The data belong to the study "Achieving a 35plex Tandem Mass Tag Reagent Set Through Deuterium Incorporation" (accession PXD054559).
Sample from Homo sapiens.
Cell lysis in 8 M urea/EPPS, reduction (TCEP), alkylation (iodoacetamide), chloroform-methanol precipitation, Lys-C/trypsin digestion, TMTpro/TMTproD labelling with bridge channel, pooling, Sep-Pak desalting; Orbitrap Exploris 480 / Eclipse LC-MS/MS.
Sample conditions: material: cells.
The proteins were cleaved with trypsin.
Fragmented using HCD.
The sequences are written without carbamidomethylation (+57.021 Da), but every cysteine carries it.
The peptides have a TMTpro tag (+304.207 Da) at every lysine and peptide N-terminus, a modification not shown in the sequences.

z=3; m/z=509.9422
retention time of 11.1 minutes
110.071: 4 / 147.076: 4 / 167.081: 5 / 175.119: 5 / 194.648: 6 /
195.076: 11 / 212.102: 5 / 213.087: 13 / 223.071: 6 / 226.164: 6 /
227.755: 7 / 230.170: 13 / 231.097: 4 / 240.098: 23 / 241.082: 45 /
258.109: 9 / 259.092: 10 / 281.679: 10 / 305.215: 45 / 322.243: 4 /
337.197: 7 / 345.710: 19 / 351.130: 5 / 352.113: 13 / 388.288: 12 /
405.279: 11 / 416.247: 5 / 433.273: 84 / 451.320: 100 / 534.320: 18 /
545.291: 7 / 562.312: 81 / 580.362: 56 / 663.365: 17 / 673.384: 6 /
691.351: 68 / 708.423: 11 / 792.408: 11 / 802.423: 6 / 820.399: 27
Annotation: 451.32 y(1) +K, 226.16 y(1)²⁺, 580.36 y(2) +E, 708.42 y(3) +Q, 433.27 b(1) +Q, 562.31 b(2) +E, 691.35 b(3) +E, 820.40 b(4) +E, 281.68 y(2)-H2O²⁺, 345.71 y(3)-H2O²⁺, 545.29 b(2)-NH3, 405.28 a(1), 534.32 a(2), 663.37 a(3), 792.41 a(4), 231.10 int EE-CO, 240.10 int EQ-H2O, 241.08 int EE-H2O, 258.11 int EQ, 259.09 int EE, 305.22 tag ion
Putative peptide: QEEEQEK, 98%
Elemental formula: C52[13C]14H108N12[15N]4O24 | Matched intensity: 83% | Cleavages seen: 6 of 6 | Protein: RNA polymerase-associated protein RTF1 homolog (RTF1, Q92541) | Residues the ladder does not order: none